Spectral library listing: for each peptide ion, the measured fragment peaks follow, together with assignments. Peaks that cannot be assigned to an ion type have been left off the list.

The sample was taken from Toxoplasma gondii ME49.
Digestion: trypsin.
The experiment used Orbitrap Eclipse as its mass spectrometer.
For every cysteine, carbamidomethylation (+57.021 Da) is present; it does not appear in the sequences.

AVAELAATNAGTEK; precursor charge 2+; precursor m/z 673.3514
129.102 32 y1-H2O
143.118 294 a2
147.113 28 y1
157.133 16 int(LA-CO)
171.113 337 b2
173.092 64 int(AT)
185.128 26 int(LA)
201.087 234 int(AE)
242.150 224 b3
243.135 24 int(EL)
256.165 27 int(LAA)
258.145 25 y2-H2O
276.156 20 y2
296.161 25 int(AEL-H2O)
300.156 56 int(VAE)
314.172 186 int(AEL)
343.198 71 a4
357.213 21 int(LAAT)
371.193 229 b4
377.202 48 y3
385.209 107 int(AELA)
413.242 19 int(VAEL)
416.217 22 y4-H2O
434.226 112 y4
456.282 38 a5
466.268 21 b5-H2O
484.278 69 b5
505.262 102 y5
527.316 26 a6
555.315 43 b6
602.279 29 y6-NH3
619.306 163 y6
702.342 24 y7-H2O
720.353 366 y7
773.382 70 y8-H2O
791.391 679 y8
844.416 75 y9-H2O
845.397 19 y9-NH3
862.427 999 y9
957.496 52 y10-H2O
975.510 507 y10
1086.542 54 y11-H2O
1104.553 248 y11
1157.571 36 y12-H2O
1175.589 383 y12
Estimated probability: 0.99

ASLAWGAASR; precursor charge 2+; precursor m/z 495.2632
86.096 723 immonium L/I
131.081 60 a2
159.076 104 b2
159.092 126 immonium W
173.128 44 int(SL-CO)
175.119 192 y1
185.128 57 int(LA)
201.123 207 int(SL)
254.150 415 b3-H2O
272.161 217 b3
315.204 57 a4
315.654 103 y6-NH3 2+
324.168 61 y6 2+
343.198 103 b4
404.225 50 y4
461.247 831 y5
647.326 999 y6
718.364 745 y7
831.448 111 y8
Estimated probability: 0.99

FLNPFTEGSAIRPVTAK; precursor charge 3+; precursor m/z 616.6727
120.081 999 immonium F
129.102 315 y1-H2O
130.086 109 y1-NH3
147.113 240 y1
212.104 84 int(NP)
217.135 244 int(PF-CO)
228.135 115 int(LN)
233.165 635 a2
245.128 94 int(PF)
261.160 263 b2
491.937 102 y14 3+
500.305 120 y10 2+
564.822 173 y11 2+
688.880 141 y13 2+
689.378 234 y13 2+ 13C
737.408 849 y14 2+
794.432 340 y15 2+
999.591 306 y10
1128.632 169 y11
1229.682 312 y12
Estimated probability: 0.99

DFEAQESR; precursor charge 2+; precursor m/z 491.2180
88.039 27 a1
101.071 31 immonium Q
102.055 47 immonium E
120.081 147 immonium F
175.119 107 y1
235.108 999 a2
245.094 25 b2-H2O
262.151 150 y2
263.103 199 b2
277.118 21 int(FE)
391.195 85 y3
392.147 66 b3
501.239 18 y4-H2O
502.225 49 y4-NH3
519.253 175 y4
573.264 30 y5-NH3
590.291 572 y5
701.322 114 y6-H2O
702.300 18 y6-NH3
719.333 685 y6
Estimated probability: 0.99